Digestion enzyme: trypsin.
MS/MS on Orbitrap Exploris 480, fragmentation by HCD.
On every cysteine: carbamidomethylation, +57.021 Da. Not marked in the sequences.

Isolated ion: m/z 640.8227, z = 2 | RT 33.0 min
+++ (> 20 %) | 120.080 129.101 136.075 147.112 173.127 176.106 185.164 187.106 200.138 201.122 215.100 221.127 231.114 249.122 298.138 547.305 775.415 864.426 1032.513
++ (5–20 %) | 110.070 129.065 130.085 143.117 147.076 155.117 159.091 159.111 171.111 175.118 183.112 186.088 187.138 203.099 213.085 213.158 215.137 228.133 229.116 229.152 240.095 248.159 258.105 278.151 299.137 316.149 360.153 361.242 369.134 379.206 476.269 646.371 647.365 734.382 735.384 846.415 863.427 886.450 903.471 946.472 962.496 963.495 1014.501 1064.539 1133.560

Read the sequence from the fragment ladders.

Precursor: m/z 640.8227; charge: 2+; neutral mass: 1279.631 Da.

Take water plus a proton (19.018) as the start and read the y series from the C-terminus:
y1 147.112: +128.094 = K
y2 248.159: +101.047 = T
y3 361.242: +113.083 = L/I
y4 476.269: +115.027 = D
y5 547.305: +71.036 = A
y6 646.371: +99.066 = V
y7 775.415: +129.044 = E
y8 903.471: +128.056 = Q
y9 1032.513: +129.042 = E
y10 1133.560: +101.047 = T
From the final y ion to the full peptide (MH+): 147.08 = F

With a calculated mass of 1279.630 Da, FTEQEVADLTK is the matched peptide. These steps cannot tell L from I.

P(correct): 99%
Peak labels:
ion	m/z
immonium F	120.080
y1-H2O	129.101
y1-NH3	130.085
y1	147.112
a2	221.127
b2-H2O	231.114
y2	248.159
b2	249.122
b3-H2O	360.153
y3	361.242
y7-H2O++	379.206
y4	476.269
y5	547.305
y6	646.371
y7	775.415
y8-NH3	886.450
y8	903.471
y9-H2O	1014.501
y9	1032.513
y10	1133.560